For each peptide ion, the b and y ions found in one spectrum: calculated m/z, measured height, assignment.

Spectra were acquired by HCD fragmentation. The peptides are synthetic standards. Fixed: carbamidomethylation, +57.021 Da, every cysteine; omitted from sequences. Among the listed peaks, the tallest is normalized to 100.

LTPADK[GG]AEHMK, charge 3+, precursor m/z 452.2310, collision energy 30
147.1128 9 y1
215.1390 23 b2
278.1533 10 y2
415.2122 10 y3
429.2185 4 y6++
486.7320 6 y7++
522.2505 13 y8++
544.2548 5 y4
570.7770 100 y9++
615.2919 8 y5
621.3008 7 y10++
857.4298 6 y6
972.4567 12 y7
1043.4939 12 y8

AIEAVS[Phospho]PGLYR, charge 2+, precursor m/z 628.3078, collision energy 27
175.1190 15 y1
185.1284 88 b2
314.1711 48 b3
338.1823 25 y2
385.2082 50 b4
436.2073 7 y7++
484.2766 13 b5
508.2878 10 y4
536.2472 30 y9++
592.7892 6 y10++
605.3406 100 y5
772.3389 77 y6
871.4073 35 y7
942.4445 69 y8
1071.4871 58 y9

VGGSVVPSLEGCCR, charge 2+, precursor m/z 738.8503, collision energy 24
301.1506 6 b4
400.2191 22 b5
489.7102 5 y8++
499.2875 18 b6
539.2444 3 y9++
552.2017 3 y4
681.2443 3 y5
794.3284 1 y6
881.3604 2 y7
978.4131 100 y8
1077.4816 16 y9
1176.5500 2 y10

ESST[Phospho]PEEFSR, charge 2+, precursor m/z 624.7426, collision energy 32
175.1190 7 y1
217.0819 6 b2
262.1510 12 y2
382.6823 29 y6++
409.2194 22 y3
538.2620 26 y4
560.2213 2 y9++
667.3046 20 y5
764.3574 100 y6
1032.4034 3 y8

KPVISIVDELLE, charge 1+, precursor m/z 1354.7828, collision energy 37
226.1550 51 b2
325.2234 100 b3
438.3075 86 b4
525.3395 66 b5
638.4236 53 b6
737.4920 14 b7
852.5189 21 b8
981.5615 24 b9

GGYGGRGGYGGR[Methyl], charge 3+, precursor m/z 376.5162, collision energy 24
115.0502 3 b2
303.1775 2 y3
397.2068 9 y8++
425.7176 100 y9++
507.2492 25 y10++
535.7599 1 y11++
580.2838 1 y6

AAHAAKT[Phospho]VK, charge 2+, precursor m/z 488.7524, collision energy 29
143.0815 9 b2
147.1128 37 y1
246.1812 29 y2
280.1404 71 b3
351.1775 43 b4
417.7153 57 y7++
422.2146 49 b5
453.2339 7 y8++
550.3096 100 b6
555.2902 3 y4
626.3273 20 y5
697.3644 36 y6
834.4233 4 y7

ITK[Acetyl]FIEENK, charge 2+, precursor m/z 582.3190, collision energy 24
147.1128 5 y1
215.1390 36 b2
261.1557 18 y2
385.2445 17 b3
390.1983 15 y3
475.2531 74 y7++
519.2409 36 y4
525.7769 97 y8++
532.3130 22 b4
632.3250 39 y5
645.3970 11 b5
774.4396 6 b6
779.3934 100 y6
903.4822 4 b7
949.4989 94 y7
1017.5251 1 b8
1050.5466 44 y8

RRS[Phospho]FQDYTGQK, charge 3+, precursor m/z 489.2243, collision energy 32
147.1128 50 y1
157.1084 8 b2++
240.6076 23 b3++
275.1714 4 y2
313.2095 8 b2
314.1418 4 b4++
332.1928 14 y3
378.1711 26 b5++
433.2405 15 y4
435.6845 100 b6++
517.2162 25 b7++
567.7401 6 b8++
596.2508 25 b9++
627.2762 6 b4
660.2800 17 b10++
711.3308 19 y6
839.3893 3 y7
870.3618 12 b6
986.4578 10 y8
1191.4943 4 b9

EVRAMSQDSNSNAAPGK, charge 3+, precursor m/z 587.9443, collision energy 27
147.1128 4 y1
204.1343 9 y2
229.1183 2 b2
301.1870 100 y3
322.6718 1 y7++
372.2242 16 y4
379.6932 2 y8++
385.2194 3 b3
401.6974 3 b7++
423.2092 2 y9++
443.2613 10 y5
456.2565 2 b4
459.2109 9 b8++
480.7227 1 y10++
502.7269 7 b9++
557.3042 16 y6
559.7484 2 b10++
587.2970 16 b5
603.2644 10 b11++
644.3362 25 y7
660.2859 4 b12++
674.3290 12 b6
689.3068 3 y14++
695.8044 28 b13++
731.3230 5 b14++
758.3792 21 y8
767.3574 4 y15++
802.3876 11 b7
845.4112 14 y9
917.4146 14 b8
960.4381 14 y10
1004.4466 6 b9
1118.4895 3 b10

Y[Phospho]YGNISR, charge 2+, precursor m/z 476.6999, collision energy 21
175.1190 4 y1
262.1510 22 y2
355.1850 3 y6++
375.2350 11 y3
407.1003 18 b2
464.1217 2 b3
489.2780 8 y4
546.2994 100 y5
578.1647 5 b4
691.2487 8 b5
709.3628 8 y6

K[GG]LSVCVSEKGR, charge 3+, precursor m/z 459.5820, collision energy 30
175.1190 5 y1
232.1404 8 y2
288.6586 9 y5++
338.1928 3 y6++
351.6838 2 b5++
356.2292 8 b2
360.2354 14 y3
418.2082 37 y7++
443.2613 4 b3
467.7424 20 y8++
489.2780 18 y4
509.2553 5 b8++
511.2584 100 y9++
542.3297 8 b4
567.8004 39 y10++
576.3100 76 y5
675.3784 25 y6
702.3604 8 b5
835.4091 32 y7
934.4775 5 y8
1021.5095 7 y9